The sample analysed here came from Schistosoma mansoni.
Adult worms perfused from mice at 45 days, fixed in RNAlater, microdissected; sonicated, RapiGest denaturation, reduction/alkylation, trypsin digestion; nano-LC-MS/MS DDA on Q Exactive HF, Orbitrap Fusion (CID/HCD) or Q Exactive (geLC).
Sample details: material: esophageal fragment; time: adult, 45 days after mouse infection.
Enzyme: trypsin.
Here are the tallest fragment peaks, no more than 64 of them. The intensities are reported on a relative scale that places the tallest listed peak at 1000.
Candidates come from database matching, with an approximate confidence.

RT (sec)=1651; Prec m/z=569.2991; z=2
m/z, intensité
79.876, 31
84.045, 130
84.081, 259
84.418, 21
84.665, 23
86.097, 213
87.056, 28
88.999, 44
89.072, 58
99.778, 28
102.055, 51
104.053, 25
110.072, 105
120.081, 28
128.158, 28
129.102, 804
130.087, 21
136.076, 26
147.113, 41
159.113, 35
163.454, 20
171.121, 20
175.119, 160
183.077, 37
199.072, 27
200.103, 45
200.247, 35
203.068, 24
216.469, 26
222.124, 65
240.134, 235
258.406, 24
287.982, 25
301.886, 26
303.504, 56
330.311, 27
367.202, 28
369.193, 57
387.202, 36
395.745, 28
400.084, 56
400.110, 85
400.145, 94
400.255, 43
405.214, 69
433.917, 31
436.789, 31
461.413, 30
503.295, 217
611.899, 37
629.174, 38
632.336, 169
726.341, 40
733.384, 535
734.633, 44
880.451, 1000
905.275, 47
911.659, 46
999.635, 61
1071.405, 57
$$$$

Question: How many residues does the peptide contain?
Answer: It contains 9 residues.

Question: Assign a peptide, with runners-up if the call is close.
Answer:
- EKFTETLNR 99%

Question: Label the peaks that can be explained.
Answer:
mz,ion
880.451,y7
733.384,y6
84.081,Imm-K-NH3
240.134,b2-H2O
503.295,y4
86.097,Imm-L/I
632.336,y5
175.119,y1
84.045,Imm-E-H2O
405.214,b3
102.055,a1
387.202,b3-H2O
120.081,Imm-F
87.056,Imm-N

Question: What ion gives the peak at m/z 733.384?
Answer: The signal at m/z 733.384 corresponds to y6, namely the last 6 residues (TETLNR), charge 1+.